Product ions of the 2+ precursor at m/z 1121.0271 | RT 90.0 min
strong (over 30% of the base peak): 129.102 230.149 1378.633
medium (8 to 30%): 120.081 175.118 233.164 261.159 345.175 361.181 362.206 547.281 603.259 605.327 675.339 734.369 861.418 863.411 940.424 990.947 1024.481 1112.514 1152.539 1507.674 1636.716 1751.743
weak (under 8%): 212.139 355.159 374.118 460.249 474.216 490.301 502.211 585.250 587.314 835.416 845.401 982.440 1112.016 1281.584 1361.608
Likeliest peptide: FITKDEEPEQYWQSVGER
Estimated confidence: firm, 99%
Modified residues: none
Formula: C100H145N25O34
Theoretical neutral mass: 2240.0386 Da
Precursor mass error: +0.5 ppm
Matched intensity: 91%
Bonds covered: 15 of 17
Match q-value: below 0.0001
From protein: Expressed protein (At2g05310, Q9SJ31)
Location: 69-86
Observed mass: 2240.040 Da
Residues the ladder does not order: F1-I2, G16-E17
Ions assigned: y(1)+ (175.118); y(3)+ (361.181); y(4)+ (460.249); y(5)+ (547.281); y(6)+ (675.339); y(7)+ (861.418); y(8)+ (1024.481); y(9)+ (1152.539); y(10)+ (1281.584); y(11)+ (1378.633); y(12)+ (1507.674); y(13)+ (1636.716); y(14)+ (1751.743); y(15)++ (940.424); y(16)++ (990.947); b(2)+ (261.159); b(3)+ (362.206); b(4)+ (490.301); b(5)+ (605.327); b(6)+ (734.369); b(7)+ (863.411); y(11)-NH3+ (1361.608); y(16)-NH3++ (982.440); b(5)-H2O+ (587.314); b(7)-H2O+ (845.401); a(2)+ (233.164); a(7)+ (835.416); precursor-H2O++ (1112.016); precursor-NH3++ (1112.514); internal-TK-H2O (212.139); internal-TK (230.149); internal-TKD (345.175); internal-PEQ (355.159); internal-DEE (374.118); internal-TKDE (474.216); internal-KDEE (502.211); imm(F) (120.081)

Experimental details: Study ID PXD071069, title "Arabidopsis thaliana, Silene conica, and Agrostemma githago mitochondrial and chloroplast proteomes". Digested with trypsin. Setup: Q Exactive HF, HCD.